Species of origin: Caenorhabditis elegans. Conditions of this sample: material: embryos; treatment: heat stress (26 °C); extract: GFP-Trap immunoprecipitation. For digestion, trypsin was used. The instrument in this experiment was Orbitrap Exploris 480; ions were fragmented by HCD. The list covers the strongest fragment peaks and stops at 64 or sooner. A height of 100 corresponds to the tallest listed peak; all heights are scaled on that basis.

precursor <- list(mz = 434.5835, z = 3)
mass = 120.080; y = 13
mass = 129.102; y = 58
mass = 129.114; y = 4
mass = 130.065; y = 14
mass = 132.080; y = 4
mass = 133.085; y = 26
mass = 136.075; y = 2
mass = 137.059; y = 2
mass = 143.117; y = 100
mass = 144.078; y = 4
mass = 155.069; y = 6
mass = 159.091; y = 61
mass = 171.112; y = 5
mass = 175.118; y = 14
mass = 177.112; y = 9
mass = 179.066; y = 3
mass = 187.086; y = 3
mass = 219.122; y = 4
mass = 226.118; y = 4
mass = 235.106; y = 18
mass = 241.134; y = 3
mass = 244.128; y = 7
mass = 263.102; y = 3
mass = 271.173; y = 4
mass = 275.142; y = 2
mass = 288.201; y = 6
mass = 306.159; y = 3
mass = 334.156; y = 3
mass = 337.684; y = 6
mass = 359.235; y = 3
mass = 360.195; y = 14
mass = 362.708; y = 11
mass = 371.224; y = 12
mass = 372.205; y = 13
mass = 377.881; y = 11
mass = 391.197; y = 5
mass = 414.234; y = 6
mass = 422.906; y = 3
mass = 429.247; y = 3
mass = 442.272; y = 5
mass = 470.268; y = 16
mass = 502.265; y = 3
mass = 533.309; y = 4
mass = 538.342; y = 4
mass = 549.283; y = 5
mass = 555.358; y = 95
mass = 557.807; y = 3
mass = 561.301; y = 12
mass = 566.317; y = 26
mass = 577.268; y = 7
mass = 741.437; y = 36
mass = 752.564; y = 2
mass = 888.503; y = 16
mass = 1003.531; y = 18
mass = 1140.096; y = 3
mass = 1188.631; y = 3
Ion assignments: 175.118 -> y1+ +R; 288.201 -> y2+ +L; 359.235 -> y3+ +A; 442.272 -> y4+ +T(-18.01); 555.358 -> y5+ +L; 741.437 -> y6+ +W; 371.224 -> y6++; 888.503 -> y7+ +F; 1003.531 -> y8+ +D; 502.265 -> y8++; 566.317 -> y9++ +K; 377.881 -> y9+++; 171.112 -> b2+ +GI; 414.234 -> b4+ +KD; 561.301 -> b5+ +F; 271.173 -> y2-NH3+; 362.708 -> y6-NH3++; 557.807 -> y9-NH3++; 143.117 -> a2+; 533.309 -> a5+; 235.106 -> int DF-CO; 244.128 -> int KD; 263.102 -> int DF; 306.159 -> int FW-CO; 334.156 -> int FW; 391.197 -> int KDF; 120.080 -> imm(F); 129.114 -> imm(R); 159.091 -> imm(W)
Best hit: GIKDFWLT(-18.01)ALR, 90%
Mods: dehydration on T8 | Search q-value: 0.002 | Neutral mass: 1300.729 Da | Residues the ladder does not order: G1-I2